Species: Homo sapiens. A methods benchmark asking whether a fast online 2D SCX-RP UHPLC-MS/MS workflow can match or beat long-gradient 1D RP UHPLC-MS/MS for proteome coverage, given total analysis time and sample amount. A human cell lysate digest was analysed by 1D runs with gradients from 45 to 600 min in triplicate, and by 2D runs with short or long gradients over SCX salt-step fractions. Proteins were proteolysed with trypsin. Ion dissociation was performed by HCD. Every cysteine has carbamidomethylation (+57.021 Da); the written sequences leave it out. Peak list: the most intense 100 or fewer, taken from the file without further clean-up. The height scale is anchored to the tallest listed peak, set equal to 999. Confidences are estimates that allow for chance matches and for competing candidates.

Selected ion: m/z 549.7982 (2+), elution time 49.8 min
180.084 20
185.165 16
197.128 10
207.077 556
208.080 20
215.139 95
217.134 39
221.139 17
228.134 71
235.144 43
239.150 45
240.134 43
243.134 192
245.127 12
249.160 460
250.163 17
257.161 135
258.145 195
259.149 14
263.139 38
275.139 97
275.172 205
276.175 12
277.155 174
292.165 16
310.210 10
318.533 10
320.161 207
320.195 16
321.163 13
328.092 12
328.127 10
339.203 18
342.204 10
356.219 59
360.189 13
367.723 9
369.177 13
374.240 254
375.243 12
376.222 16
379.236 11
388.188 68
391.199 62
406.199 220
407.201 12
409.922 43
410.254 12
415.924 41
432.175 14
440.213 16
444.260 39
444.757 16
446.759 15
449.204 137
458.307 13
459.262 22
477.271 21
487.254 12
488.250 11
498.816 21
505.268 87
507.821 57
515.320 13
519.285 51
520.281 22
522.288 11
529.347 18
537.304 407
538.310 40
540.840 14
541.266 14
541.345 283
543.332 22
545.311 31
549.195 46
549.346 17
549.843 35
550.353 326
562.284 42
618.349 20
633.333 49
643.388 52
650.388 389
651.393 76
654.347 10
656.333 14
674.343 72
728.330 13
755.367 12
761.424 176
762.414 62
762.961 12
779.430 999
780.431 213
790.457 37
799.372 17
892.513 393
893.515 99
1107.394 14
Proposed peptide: (carb)-YIEIYVQK
Probability: 0.99
Mods: carbamylation on the N-terminus
Precursor error: +5.6 ppm
Measured neutral mass: 1097.582 Da
Residues the ladder does not order: Q7-K8
Ion assignments: y2 (275.172), y3 (374.240), y4 (537.304), y5 (650.388), y6 (779.430), y7 (892.513), y7++ (446.759), b1 (207.077), b2 (320.161), b3 (449.204), b4 (562.284), y2-H2O (257.161), y2-NH3 (258.145), y4-NH3 (520.281), y6-H2O (761.424), a2 (292.165), int(IE-CO) (215.139), int(VQ) (228.134), int(YV-CO) (235.144), int(IE) (243.134), int(IY-CO) (249.160), int(YV) (263.139), int(IY) (277.155), int(IEI) (356.219), int(IYV) (376.222), int(EIY-H2O) (388.188), int(YVQ) (391.199), int(EIY) (406.199), int(EIYV) (505.268), int(IEIY) (519.285), b1 13C (208.080), int(IY-CO) 13C (250.163), y2-NH3 13C (259.149), y2 13C (276.175), b2 13C (321.163), y3 13C (375.243), int(EIY) 13C (407.201), y4 13C (538.310), y5 13C (651.393), y6 13C (780.431), y7 13C (893.515)